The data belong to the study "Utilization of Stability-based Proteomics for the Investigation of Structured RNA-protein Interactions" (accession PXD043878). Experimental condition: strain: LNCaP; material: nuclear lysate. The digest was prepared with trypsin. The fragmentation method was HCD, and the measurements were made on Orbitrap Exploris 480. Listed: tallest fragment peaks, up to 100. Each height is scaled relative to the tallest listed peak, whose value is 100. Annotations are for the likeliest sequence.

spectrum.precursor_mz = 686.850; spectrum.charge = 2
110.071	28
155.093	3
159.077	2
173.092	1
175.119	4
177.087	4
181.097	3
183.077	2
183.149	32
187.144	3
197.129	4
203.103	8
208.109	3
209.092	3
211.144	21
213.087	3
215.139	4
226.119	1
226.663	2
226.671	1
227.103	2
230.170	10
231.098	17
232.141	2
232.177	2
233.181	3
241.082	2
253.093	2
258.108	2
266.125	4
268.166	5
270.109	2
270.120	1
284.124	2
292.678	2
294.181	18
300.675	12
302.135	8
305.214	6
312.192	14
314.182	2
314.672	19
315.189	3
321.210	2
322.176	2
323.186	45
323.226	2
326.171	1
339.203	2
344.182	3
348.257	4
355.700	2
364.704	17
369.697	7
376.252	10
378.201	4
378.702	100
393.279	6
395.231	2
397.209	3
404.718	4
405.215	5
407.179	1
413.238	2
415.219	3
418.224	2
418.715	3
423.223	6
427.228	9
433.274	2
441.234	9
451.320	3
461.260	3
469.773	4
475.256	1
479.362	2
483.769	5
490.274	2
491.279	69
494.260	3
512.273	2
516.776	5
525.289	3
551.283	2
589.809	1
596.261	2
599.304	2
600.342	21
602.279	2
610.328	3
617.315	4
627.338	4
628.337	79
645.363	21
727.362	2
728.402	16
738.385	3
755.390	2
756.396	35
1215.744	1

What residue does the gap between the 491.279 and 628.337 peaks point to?
Taking the difference yields 137.058, in agreement with histidine (H), residue mass 137.059.

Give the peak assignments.
- 177.087: y2 +AS
- 407.179: y4 +TE
- 617.315: y6 +PL
- 376.252: b1 +[TMTpro]-A
- 491.279: b2 +D
- 628.337: b3 +H
- 756.396: b4 +Q
- 427.228: b5++ +P
- 483.769: b6++ +L
- 159.077: y2-H2O
- 599.304: y6-H2O
- 727.362: y7-H2O
- 610.328: b3-H2O
- 738.385: b4-H2O
- 418.224: b5-H2O++
- 418.715: b5-NH3++
- 475.256: b6-NH3++
- 525.289: b7-H2O++
- 589.809: b8-H2O++
- 348.257: a1
- 600.342: a3
- 728.402: a4
- 284.124: TEA-H2O internal
- 294.181: PLT-H2O internal
- 302.135: TEA internal
- 312.192: PLT internal
- 326.171: LTE-H2O internal
- 339.203: QPL internal
- 344.182: LTE internal
- 415.219: LTEA internal
- 441.234: PLTE internal
- 512.273: PLTEA internal
- 110.071: imm H
- 305.214: cleaved tag

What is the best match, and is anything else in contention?
[TMTpro]-ADHQPLTEAS
Certainty: firm

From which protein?
Small ribosomal subunit protein uS2B (RPSA2, A0A8I5KQE6), residues 129 to 138; number of other genes with the same peptide: 1.